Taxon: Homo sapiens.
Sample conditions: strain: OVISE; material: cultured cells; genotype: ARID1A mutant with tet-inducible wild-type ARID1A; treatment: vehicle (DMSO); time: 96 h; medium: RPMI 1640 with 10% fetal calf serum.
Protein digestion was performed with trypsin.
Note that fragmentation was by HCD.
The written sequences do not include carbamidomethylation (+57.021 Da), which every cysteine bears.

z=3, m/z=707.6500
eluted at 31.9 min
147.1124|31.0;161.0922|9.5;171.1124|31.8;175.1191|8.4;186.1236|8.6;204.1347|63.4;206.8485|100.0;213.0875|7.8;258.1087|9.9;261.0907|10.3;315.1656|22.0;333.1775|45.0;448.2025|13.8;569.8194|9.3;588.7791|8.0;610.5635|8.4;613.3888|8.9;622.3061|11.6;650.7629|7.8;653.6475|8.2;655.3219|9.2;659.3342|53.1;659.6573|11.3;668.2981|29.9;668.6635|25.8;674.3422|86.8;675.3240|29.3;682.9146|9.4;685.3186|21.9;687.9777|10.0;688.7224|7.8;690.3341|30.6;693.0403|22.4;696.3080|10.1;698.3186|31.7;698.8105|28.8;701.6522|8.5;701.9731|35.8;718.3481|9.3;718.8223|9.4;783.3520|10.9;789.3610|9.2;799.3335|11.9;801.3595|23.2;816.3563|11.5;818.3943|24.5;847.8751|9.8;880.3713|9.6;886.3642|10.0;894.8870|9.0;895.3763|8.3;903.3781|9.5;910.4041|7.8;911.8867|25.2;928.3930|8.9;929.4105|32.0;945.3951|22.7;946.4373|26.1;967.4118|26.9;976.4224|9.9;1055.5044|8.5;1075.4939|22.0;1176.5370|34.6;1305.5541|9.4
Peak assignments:
| m/z | ion |
|---|---|
| 147.1124 | y1 +K |
| 204.1347 | y2 +G |
| 333.1775 | y3 +E |
| 448.2025 | y4 +D |
| 690.3341 | y6 +NK |
| 818.3943 | y7 +Q |
| 1075.4939 | y9 +EQ |
| 1176.5370 | y10 +T |
| 588.7791 | y10^2+ |
| 718.8223 | y12^2+ +ME |
| 911.8867 | y15^2+ +EEQ |
| 171.1124 | b1 +[Acetyl]-K |
| 685.3186 | b5 |
| 816.3563 | b6 +M |
| 945.3951 | b7 +E |
| 894.8870 | b14^2+ |
| 186.1236 | y2-H2O |
| 315.1656 | y3-H2O |
| 801.3595 | y7-NH3 |
| 903.3781 | y15-NH3^2+ |
| 967.4118 | y16-NH3^2+ |
| 668.2981 | b5-NH3 |
| 799.3335 | b6-NH3 |
| 886.3642 | b14-NH3^2+ |
| 701.6522 | prec-H2O^3+ |
| 701.9731 | prec-NH3^3+ |
| 258.1087 | internal QE |
| 261.0907 | internal ME |
Suggested sequence: [Acetyl]-KQEEQMETEQQNKDEGK (0.99)
Mods: acetylation on the N-terminus
Bond coverage: 12 of 16
Source protein: PC4 and SFRS1-interacting protein (PSIP1, O75475)
Location: 317-333
Organism: Homo sapiens